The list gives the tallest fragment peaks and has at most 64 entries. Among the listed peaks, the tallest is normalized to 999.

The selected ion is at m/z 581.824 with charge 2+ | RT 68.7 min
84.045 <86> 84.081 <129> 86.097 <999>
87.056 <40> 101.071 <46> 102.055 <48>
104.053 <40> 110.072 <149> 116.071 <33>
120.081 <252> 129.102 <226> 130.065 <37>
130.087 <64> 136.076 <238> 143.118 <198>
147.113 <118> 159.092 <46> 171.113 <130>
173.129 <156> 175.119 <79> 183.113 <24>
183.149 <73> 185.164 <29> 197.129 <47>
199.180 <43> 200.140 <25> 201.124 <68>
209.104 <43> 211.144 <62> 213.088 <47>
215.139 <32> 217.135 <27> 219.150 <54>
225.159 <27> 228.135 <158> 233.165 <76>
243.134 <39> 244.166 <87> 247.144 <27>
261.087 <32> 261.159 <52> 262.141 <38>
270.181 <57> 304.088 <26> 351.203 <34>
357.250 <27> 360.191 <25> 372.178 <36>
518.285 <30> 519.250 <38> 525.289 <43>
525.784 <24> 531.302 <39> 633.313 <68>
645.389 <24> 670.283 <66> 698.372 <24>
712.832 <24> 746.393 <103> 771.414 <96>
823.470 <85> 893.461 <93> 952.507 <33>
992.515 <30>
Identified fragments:
84.081 → Imm-K-NH3
86.097 → Imm-L/I
120.081 → Imm-F
129.102 → y1-H2O
130.087 → y1-NH3
136.076 → Imm-Y
147.113 → y1
183.149 → a2
211.144 → b2
244.166 → y2
357.250 → y3
525.289 → y9++
952.507 → y8
Peptide call: LPDYFGILPK (90%)
Chemical formula: C58H87N11O14
Intensity explained: 45%
Cleavages seen: 5 of 9

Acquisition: Sample source (organism): Maribacter sp. MAR_2009_72. Recorded for this sample: strain: MAR_2009_72 (DSM 29384); material: cells; medium: HaHa_100V with 0.3 g/L casamino acids; treatment: galactose; dose: 2 g/L; time: harvest at OD600 0.25. Proteolysis was carried out with trypsin. Tandem mass spectra were obtained on Q Exactive HF by means of HCD fragmentation.